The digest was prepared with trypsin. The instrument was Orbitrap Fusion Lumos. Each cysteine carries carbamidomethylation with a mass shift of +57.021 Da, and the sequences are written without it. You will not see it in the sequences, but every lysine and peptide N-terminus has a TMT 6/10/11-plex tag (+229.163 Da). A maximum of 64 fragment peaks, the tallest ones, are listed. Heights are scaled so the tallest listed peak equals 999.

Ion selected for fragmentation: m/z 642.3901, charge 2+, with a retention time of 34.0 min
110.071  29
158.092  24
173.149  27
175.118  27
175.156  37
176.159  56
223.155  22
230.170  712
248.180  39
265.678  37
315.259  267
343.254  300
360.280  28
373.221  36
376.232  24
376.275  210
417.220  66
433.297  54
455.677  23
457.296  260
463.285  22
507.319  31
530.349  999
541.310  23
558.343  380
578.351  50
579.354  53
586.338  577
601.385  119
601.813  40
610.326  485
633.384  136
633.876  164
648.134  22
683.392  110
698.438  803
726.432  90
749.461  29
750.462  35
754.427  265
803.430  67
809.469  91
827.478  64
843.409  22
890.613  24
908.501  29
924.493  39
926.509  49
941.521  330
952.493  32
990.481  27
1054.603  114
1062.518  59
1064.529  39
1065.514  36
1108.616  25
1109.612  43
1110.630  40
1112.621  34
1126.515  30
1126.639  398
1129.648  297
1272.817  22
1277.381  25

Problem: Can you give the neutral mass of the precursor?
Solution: 1282.766 Da, found by subtracting 1.00728 from the m/z and multiplying the difference by 2.

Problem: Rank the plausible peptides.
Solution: INEPAPGK, probability 0.99

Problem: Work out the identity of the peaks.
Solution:
376.275: y1
433.297: y2
530.349: y3
601.385: y4
698.438: y5
827.478: y6
941.521: y7
343.254: b1
457.296: b2
586.338: b3
683.392: b4
754.427: b5
908.501: b7
809.469: y6-H2O
924.493: y7-NH3
315.259: a1
558.343: a3
726.432: a5
633.384: precursor-H2O++
633.876: precursor-NH3++
230.170: intact tag